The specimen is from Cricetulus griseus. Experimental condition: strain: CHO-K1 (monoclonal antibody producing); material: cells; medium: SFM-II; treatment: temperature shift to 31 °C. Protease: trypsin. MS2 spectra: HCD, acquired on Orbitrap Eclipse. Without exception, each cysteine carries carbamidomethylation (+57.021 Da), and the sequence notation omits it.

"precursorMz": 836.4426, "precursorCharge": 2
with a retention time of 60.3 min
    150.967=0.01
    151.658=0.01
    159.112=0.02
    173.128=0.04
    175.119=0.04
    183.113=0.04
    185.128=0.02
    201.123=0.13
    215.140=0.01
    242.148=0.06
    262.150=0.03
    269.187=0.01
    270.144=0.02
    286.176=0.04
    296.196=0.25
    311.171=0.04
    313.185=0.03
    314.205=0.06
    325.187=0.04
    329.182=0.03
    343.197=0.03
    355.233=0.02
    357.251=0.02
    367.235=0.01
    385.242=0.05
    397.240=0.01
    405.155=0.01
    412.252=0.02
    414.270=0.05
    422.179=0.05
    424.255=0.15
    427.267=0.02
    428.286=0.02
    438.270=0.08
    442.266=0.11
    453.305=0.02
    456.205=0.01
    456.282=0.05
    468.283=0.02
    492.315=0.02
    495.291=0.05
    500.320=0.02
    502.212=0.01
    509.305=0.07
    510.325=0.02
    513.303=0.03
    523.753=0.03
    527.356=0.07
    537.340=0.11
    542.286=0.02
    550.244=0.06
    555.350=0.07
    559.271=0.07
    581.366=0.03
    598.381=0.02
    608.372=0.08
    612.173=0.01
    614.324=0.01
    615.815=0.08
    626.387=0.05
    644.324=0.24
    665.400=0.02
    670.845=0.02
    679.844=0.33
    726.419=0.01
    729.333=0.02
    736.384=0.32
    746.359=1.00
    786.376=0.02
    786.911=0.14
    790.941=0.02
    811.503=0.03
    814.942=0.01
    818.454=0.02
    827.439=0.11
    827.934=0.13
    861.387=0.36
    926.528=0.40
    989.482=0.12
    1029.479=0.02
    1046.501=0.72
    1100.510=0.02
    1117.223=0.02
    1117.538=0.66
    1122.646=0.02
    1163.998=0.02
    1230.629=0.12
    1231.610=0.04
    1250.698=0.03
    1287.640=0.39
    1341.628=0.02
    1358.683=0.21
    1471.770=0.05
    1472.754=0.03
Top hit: VTIAGLAGKDPVQCSR
Confidence: 0.99
Lower-ranked matches: none
PTMs: only the fixed ones | Monoisotopic mass: 1670.8774 Da | Mass error: -4.0 ppm | Share of listed intensity explained: 89% | Backbone bonds with an ion: 14 of 15 | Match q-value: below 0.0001 | From protein: protein deglycase (Park7, G3IEU2) | Protein positions: 33-48 | Taxon: Cricetulus griseus | Residues whose order the peaks leave open: P11-V12
Peak assignments:
175.119: y_1+
262.150: y_2+
422.179: y_3+
550.244: y_4+
746.359: y_6+
861.387: y_7+
989.482: y_8+
1046.501: y_9+
523.753: y_9++
1117.538: y_10+
559.271: y_10++
1230.629: y_11+
615.815: y_11++
1287.640: y_12+
644.324: y_12++
1358.683: y_13+
679.844: y_13++
1471.770: y_14+
736.384: y_14++
786.911: y_15++
201.123: b_2+
314.205: b_3+
385.242: b_4+
442.266: b_5+
555.350: b_6+
626.387: b_7+
811.503: b_9+
926.528: b_10+
1122.646: b_12+
1250.698: b_13+
405.155: y_3-NH3+
729.333: y_6-NH3+
1029.479: y_9-NH3+
1100.510: y_10-NH3+
670.845: y_13-H2O++
183.113: b_2-H2O+
296.196: b_3-H2O+
367.235: b_4-H2O+
424.255: b_5-H2O+
537.340: b_6-H2O+
608.372: b_7-H2O+
665.400: b_8-H2O+
173.128: a_2+
357.251: a_4+
414.270: a_5+
527.356: a_6+
827.439: precursor-H2O++
827.934: precursor-NH3++
185.128: internal IA
215.140: internal TI
242.148: internal IAG
286.176: internal TIA
313.185: internal AGLA
325.187: internal PVQ
343.197: internal TIAG
355.233: internal IAGL